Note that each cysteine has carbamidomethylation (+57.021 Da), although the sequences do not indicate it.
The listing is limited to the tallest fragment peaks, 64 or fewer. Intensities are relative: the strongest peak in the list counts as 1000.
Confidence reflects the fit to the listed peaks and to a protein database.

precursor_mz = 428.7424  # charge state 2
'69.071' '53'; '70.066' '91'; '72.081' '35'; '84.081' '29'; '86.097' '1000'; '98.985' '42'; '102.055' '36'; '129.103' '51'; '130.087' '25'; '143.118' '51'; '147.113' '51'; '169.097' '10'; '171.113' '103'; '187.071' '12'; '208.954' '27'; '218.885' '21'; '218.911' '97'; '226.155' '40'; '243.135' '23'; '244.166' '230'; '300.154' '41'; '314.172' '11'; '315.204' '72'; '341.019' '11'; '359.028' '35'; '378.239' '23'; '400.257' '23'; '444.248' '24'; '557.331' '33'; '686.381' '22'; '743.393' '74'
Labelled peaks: [(86.097, "immonium L/I"), (244.166, "y2"), (171.113, "b2"), (70.066, "immonium P"), (743.393, "y7"), (315.204, "y3"), (129.103, "y1-H2O"), (143.118, "a2"), (147.113, "y1"), (300.154, "b3"), (226.155, "y2-H2O"), (102.055, "immonium E"), (557.331, "y5"), (84.081, "immonium K-NH3"), (130.087, "y1-NH3"), (444.248, "y4"), (243.135, "internal EL"), (686.381, "y6"), (187.071, "internal GE"), (314.172, "internal LEA"), (169.097, "internal AP")]
Rank 1: IGELEAPK 99%
Modified residues: none
Elemental formula: C38H65N9O13
Intensity explained: 85%
Source protein: Titin (sls, Q9I7U4)
Species: Drosophila melanogaster
Neutral mass: 855.470 Da

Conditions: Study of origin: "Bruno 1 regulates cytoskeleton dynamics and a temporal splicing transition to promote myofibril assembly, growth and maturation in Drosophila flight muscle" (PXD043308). This one is from Drosophila melanogaster. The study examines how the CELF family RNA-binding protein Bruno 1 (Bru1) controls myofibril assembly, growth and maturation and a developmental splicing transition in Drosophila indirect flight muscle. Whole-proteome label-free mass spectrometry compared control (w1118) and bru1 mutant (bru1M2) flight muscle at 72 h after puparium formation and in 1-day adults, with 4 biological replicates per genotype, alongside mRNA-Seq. Recorded for this sample: material: flight muscle. Enzyme: trypsin. The instrument was Q Exactive HF, and the fragmentation method was HCD.